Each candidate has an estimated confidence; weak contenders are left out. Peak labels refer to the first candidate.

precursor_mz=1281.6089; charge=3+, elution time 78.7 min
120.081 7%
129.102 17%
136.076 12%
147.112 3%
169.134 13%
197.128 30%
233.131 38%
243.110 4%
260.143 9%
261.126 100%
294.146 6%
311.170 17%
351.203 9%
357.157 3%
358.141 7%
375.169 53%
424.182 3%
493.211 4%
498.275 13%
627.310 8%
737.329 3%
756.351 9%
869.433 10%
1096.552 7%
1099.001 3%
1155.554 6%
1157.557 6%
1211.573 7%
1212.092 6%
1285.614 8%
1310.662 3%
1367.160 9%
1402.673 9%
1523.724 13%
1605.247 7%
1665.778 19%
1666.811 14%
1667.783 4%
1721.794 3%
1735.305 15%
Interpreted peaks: 120.081 (imm F) | 129.102 (y1-H2O) | 136.076 (imm Y) | 147.112 (y1) | 197.128 (b2-CH4SO) | 233.131 (a2) | 243.110 (internal NQ) | 261.126 (b2) | 311.170 (b3-CH4SO) | 351.203 (y3) | 357.157 (b3-H2O) | 358.141 (b3-NH3) | 375.169 (b3) | 424.182 (internal PYY) | 498.275 (y4) | 627.310 (y5) | 756.351 (y6) | 869.433 (y7) | 1096.552 (y9) | 1211.573 (y10) | 1310.662 (y11) | 1665.778 (y14)
Potential peptides:
* M[Oxidation]LNPYYNQAYFLLEEGSKPEEVDQVLEEFGFK [90%]
Error: -0.6 ppm
Share of listed intensity explained: 73%
From protein: Peroxisomal bifunctional enzyme (EHHADH, Q08426)
Order not shown by the fragments: M1-L2, P4-K18, P19-E21, Q24-V25, G30-F31

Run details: Sample from Homo sapiens. Sample details: run type: fraction series; material: kidney cortex biopsy, pooled; fraction: gel slice 09. Enzyme used for proteolysis: trypsin. MS used: Q Exactive HF.